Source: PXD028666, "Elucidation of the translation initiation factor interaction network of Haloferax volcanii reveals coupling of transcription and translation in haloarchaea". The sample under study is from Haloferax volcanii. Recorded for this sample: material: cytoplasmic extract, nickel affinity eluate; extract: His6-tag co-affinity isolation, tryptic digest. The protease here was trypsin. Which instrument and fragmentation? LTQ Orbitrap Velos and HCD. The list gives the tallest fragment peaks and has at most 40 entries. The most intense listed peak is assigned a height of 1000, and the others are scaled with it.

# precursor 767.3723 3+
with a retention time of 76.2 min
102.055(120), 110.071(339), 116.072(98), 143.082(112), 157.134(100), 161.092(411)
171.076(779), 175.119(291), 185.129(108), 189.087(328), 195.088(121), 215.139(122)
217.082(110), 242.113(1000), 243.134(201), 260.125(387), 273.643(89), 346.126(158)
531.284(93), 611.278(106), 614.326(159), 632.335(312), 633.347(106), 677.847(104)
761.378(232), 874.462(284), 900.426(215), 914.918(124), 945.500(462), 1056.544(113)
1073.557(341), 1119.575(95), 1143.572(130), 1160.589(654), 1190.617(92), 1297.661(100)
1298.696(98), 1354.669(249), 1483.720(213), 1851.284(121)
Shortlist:
- TSALESEVEGHSQALETLNER - very strong
Modifications: none
Monoisotopic mass: 2299.0928 Da
Share of listed intensity explained: 83%
Cleavages seen: 12 of 20
Protein match: Chromosome segregation protein (JK351_18910, A0A8T5CUP5)
Protein's organism: Haloferax volcanii
Neutral mass: 2299.095 Da
Order taken from the database: T1-S2, L4-V8, G10-H11, L18-E20
Marked peaks: b3-H2O at 242.113; b2-H2O at 171.076; y10 at 1160.589; y8 at 945.500; a2 at 161.092; b3 at 260.125; y9 at 1073.557; imm. H at 110.071; b2 at 189.087; y5 at 632.335; y1 at 175.119; y7 at 874.462; y12 at 1354.669; y6 at 761.378; y13 at 1483.720; LE internal at 243.134; y5-H2O at 614.326; ESE internal at 346.126; y10-NH3 at 1143.572; TL internal at 215.139; GH internal at 195.088; imm. E at 102.055; ES internal at 217.082; AL internal at 185.129; AL-CO internal at 157.134; y4 at 531.284